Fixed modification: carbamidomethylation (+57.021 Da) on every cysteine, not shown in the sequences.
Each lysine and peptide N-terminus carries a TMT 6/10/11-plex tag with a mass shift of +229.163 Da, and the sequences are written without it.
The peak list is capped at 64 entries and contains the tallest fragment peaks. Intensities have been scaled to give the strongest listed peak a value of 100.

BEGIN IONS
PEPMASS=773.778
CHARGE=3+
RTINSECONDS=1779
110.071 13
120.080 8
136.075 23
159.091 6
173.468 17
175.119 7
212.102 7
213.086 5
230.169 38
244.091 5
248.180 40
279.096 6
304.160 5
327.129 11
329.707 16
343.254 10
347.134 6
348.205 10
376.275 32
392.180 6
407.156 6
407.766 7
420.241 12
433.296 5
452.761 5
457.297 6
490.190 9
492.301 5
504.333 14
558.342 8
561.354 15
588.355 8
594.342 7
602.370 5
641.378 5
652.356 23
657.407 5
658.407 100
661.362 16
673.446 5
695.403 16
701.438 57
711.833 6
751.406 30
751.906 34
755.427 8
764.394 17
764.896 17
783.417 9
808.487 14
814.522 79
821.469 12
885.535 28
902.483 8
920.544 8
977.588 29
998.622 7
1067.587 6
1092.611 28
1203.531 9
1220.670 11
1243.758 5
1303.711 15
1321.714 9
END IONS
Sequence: LTGSIIYDQTILNPGQK, high
Mods: only the fixed ones
Chemical formula: C99[13C]8H177N23[15N]2O31
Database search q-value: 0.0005
Taxon: Chaetomium thermophilum
Measured neutral mass: 2318.312 Da
Stretches of unproven order: T2-S4, L12-N13
Interpreted peaks: 136.075 = Imm-Y | 212.102 = internal NP | 230.169 = intact tag | 244.091 = internal DQ | 279.096 = internal YD | 329.707 = y4 2+ | 343.254 = b1 | 376.275 = y1 | 392.180 = internal IYD | 407.156 = internal YDQ | 504.333 = y2 | 561.354 = y3 | 588.355 = b4 | 641.378 = y4-NH3 | 658.407 = y4 | 673.446 = a5 | 701.438 = b5 | 755.427 = y5-NH3 | 814.522 = b6 | 885.535 = y6 | 977.588 = b7 | 998.622 = y7 | 1092.611 = b8 | 1220.670 = b9 | 1303.711 = b10-H2O | 1321.714 = b10

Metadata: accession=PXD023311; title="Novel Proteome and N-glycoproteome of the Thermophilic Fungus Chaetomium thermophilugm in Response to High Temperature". Biological source: Thermochaetoides thermophila. Sample details: strain: CGMCC 3.17990; material: mycelium; medium: CCM medium; time: 3 days growth; temperature: 30, 50 and 55 °C mixed in one TMT set; fraction: 17. Protease used: trypsin. These are HCD spectra acquired on Q Exactive Plus.